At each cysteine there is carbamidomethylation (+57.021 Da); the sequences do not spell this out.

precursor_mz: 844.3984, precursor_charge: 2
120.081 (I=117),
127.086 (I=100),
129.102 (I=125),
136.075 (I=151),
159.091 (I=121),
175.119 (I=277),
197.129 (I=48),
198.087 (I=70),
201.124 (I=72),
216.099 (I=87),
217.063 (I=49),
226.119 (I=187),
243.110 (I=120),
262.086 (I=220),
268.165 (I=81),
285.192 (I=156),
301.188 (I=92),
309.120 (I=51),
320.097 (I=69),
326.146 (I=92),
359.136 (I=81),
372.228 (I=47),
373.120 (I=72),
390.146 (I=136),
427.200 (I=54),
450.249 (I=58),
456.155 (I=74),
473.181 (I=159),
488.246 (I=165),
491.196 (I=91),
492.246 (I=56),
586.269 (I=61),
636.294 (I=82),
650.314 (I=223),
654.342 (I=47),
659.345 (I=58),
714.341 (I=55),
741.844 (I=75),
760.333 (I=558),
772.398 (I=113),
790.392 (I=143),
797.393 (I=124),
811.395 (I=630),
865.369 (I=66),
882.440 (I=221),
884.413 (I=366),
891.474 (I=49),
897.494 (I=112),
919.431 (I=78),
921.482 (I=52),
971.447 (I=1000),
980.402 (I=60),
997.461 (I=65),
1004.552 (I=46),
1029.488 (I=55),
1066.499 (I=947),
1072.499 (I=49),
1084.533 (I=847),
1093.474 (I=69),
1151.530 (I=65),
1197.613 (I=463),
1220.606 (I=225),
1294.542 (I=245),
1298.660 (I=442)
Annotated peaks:
mz,ion
175.119,y1 +R
492.246,y4 +STE
650.314,y6 +GT
797.393,y7 +F
884.413,y8 +S
971.447,y9 +S
1084.533,y10 +L
1197.613,y11 +L
1298.660,y12 +T
262.086,b2 +M(+15.99)N
390.146,b3 +Q
491.196,b4 +T
198.087,b2-CH4SO
326.146,b3-CH4SO
373.120,b3-NH3
473.181,b4-H2O
586.269,b5-H2O
201.124,internal LS
243.110,internal NQ
120.081,immonium F
Leading candidate: M(+15.99)NQTLLSSFGTSTER - 0.99
Modifications: oxidation on M1 | Elemental formula: C69H114N20O27S | Precursor mass error: -3.6 ppm | Backbone bonds with an ion: 10 of 14 | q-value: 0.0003 | Protein's organism: Enterobacter cloacae | Precursor neutral mass: 1686.782 Da

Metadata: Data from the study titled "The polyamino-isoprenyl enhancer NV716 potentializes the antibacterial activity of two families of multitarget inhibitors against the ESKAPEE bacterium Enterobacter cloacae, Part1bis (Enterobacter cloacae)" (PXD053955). Source organism: Enterobacter cloacae. Recorded for this sample: strain: ATCC 23355; material: cell lysate; extract: streptavidin enrichment of click-labelled proteins. Cleaved with trypsin. Instrument: Q Exactive Plus. Where isotope peaks gave a fragment's charge, it was converted to its singly charged m/z.